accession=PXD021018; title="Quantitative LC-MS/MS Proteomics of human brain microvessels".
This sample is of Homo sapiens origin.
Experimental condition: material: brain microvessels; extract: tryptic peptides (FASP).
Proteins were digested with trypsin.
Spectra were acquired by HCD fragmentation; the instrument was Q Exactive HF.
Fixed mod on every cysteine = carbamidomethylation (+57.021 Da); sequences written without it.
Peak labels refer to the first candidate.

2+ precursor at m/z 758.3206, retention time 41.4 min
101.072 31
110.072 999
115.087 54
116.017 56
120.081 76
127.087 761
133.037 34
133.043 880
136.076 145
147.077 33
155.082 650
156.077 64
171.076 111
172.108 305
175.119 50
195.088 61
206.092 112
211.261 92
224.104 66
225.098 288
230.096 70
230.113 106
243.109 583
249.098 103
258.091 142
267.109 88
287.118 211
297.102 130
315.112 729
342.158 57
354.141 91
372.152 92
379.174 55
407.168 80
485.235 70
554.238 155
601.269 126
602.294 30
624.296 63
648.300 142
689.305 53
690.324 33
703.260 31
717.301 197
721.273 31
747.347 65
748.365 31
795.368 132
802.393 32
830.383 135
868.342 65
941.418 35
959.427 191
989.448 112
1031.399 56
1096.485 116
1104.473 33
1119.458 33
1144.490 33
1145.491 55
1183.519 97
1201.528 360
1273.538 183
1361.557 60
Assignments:
110.072 → Imm-H
120.081 → Imm-F
127.087 → a2
133.043 → Imm-C(cam)
136.076 → Imm-Y
155.082 → b2
195.088 → internal GH
225.098 → y2-H2O
230.096 → internal PC-CO
243.109 → y2
249.098 → internal EH-H2O
258.091 → internal PC
267.109 → internal EH
287.118 → a3
297.102 → b3-H2O
315.112 → b3
342.158 → internal GHF
354.141 → y3-H2O
372.152 → y3
407.168 → internal PDGH
485.235 → y4
554.238 → internal PDGHF
601.269 → y10(2+)
648.300 → y5
703.260 → b7-H2O
717.301 → internal PDGHFY
721.273 → b7
795.368 → y6
868.342 → b8
989.448 → y8
1031.399 → b9
1104.473 → y9
1144.490 → b10
1183.519 → y10-H2O
1201.528 → y10
1273.538 → b11
1361.557 → y11
Call: GPCPDGHFYLEHS [firm]
Modified residues: only the fixed ones; Chemical formula: C67H90N18O21S; Calculated monoisotopic mass: 1514.6249 Da; Precursor error: +1.2 ppm; Intensity explained: 80%; Protein's organism: Homo sapiens; Precursor neutral mass: 1514.627 Da; Residues the ladder does not order: G1-P2, G6-H7, H12-S13